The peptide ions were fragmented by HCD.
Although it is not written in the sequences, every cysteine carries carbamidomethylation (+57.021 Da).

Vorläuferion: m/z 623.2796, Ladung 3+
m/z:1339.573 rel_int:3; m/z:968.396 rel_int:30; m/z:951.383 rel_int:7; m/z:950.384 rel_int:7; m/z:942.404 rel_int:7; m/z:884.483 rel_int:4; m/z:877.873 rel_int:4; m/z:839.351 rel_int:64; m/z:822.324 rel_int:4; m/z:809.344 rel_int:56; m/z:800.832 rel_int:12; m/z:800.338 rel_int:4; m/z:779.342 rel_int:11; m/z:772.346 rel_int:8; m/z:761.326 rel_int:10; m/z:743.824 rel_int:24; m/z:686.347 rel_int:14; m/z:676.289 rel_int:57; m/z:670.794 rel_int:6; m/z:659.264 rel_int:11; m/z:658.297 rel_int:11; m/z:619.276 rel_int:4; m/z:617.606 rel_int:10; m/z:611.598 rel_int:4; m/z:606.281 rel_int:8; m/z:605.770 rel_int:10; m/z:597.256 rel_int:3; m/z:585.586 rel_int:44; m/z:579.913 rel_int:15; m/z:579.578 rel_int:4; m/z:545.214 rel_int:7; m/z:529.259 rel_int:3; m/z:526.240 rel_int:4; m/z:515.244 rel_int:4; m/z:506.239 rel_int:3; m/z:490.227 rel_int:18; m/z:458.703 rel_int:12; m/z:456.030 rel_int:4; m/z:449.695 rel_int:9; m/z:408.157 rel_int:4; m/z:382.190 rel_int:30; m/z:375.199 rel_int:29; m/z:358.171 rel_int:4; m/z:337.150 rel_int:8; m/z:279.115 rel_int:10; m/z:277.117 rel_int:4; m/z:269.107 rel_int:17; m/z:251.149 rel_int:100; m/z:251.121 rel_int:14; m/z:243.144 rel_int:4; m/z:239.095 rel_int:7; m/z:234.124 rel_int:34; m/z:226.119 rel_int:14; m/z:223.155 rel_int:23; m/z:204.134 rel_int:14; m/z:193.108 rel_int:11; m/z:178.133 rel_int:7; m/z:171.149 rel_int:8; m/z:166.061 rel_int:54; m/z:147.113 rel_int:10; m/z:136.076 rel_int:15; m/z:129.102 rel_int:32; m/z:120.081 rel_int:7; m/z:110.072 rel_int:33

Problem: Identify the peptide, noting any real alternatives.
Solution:
1. IHMFENKEYGEDGNGK	0.99

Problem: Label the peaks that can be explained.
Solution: b2 (251.149), y8 (839.351), y7 (676.289), y14++ (809.344), y15+++ (585.586), imm. H (110.072), y1-H2O (129.102), y9 (968.396), b3 (382.190), y4 (375.199), y13++ (743.824), a2 (223.155), y5 (490.227), int. HM (269.107), imm. Y (136.076), int. MF-CO (251.121), y2 (204.134), y14-NH3++ (800.832), y7-NH3 (659.264), b5 (658.297), int. MF (279.115), y1 (147.113), y11++ (605.770), precursor-NH3+++ (617.606), b6 (772.346), y9-H2O M+1 (951.383), y9-H2O (950.384), imm. F (120.081), int. HMFE (545.214), int. FE (277.117), int. MFE (408.157), int. NK (243.144), y14-H2O++ (800.338), b8++ (515.244), y15++ (877.873), y8-NH3 (822.324), y4-NH3 (358.171), b4 (529.259), y11-NH3++ (597.256), b8-H2O++ (506.239), y12 (1339.573)